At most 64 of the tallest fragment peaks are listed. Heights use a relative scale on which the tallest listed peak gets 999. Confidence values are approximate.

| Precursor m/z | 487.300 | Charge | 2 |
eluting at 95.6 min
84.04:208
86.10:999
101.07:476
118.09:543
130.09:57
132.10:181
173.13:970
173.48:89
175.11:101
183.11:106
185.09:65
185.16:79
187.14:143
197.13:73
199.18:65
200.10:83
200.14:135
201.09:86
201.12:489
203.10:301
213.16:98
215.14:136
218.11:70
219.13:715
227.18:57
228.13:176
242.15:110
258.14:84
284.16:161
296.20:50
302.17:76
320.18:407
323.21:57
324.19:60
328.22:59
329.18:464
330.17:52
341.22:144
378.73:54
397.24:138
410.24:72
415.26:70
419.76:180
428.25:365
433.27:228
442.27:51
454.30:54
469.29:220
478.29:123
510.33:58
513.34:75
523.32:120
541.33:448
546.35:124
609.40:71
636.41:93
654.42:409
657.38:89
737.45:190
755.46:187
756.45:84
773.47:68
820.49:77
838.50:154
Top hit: SLQVLLTTV
How sure: confident, 99%
Chemical formula: C44H80N10O14
Monoisotopic mass: 972.5855 Da
Intensity explained: 84%
Bonds covered: 7 of 8
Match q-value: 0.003
Protein's organism: Homo sapiens
Observed mass: 972.585 Da
Ion assignments:
84.04:208 imm(Q-NH3)
86.10:999 imm(L/I)
101.07:476 imm(Q)
118.09:543 y(1)
130.09:57 none
132.10:181 none
173.13:970 a(2)
173.48:89 none
175.11:101 TT-CO internal
183.11:106 b(2)-H2O
185.09:65 TT-H2O internal
185.16:79 VL-CO internal
187.14:143 LT-CO internal
197.13:73 LT-H2O internal
199.18:65 LL-CO internal
200.10:83 none
200.14:135 QV-CO internal
201.09:86 none
201.12:489 b(2)
203.10:301 TT internal
213.16:98 VL internal
215.14:136 LT internal
218.11:70 none
219.13:715 y(2)
227.18:57 LL internal
228.13:176 QV internal
242.15:110 LQ internal
258.14:84 none
284.16:161 none
296.20:50 none
302.17:76 y(3)-H2O
320.18:407 y(3)
323.21:57 none
324.19:60 none
328.22:59 LLT internal
329.18:464 b(3)
330.17:52 none
341.22:144 LQV internal
378.73:54 none
397.24:138 none
410.24:72 b(4)-H2O
415.26:70 y(4)-H2O
419.76:180 none
428.25:365 b(4)
433.27:228 y(4)
442.27:51 none
454.30:54 LQVL internal
469.29:220 none
478.29:123 p-H2O++
510.33:58 none
513.34:75 a(5)
523.32:120 b(5)-H2O
541.33:448 b(5)
546.35:124 y(5)
609.40:71 none
636.41:93 b(6)-H2O
654.42:409 b(6)
657.38:89 none
737.45:190 b(7)-H2O
755.46:187 b(7)
756.45:84 y(7)-NH3
773.47:68 y(7)
820.49:77 none
838.50:154 b(8)-H2O

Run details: The sample material stems from Homo sapiens. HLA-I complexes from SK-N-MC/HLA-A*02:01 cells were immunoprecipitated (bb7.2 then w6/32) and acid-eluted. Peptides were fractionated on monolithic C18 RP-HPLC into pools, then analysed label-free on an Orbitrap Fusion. Sample details: run type: fraction series; strain: SK-N-MC expressing HLA-A*02:01; material: cells; health: Ewing sarcoma; treatment: interferon gamma; dose: 100 IU/mL; time: 24 h; extract: HLA class I peptides (bb7.2 immunoprecipitation); fraction: 1. Sample preparation did not include digestion with a protease. Spectra were acquired by HCD fragmentation; the instrument was Orbitrap Fusion.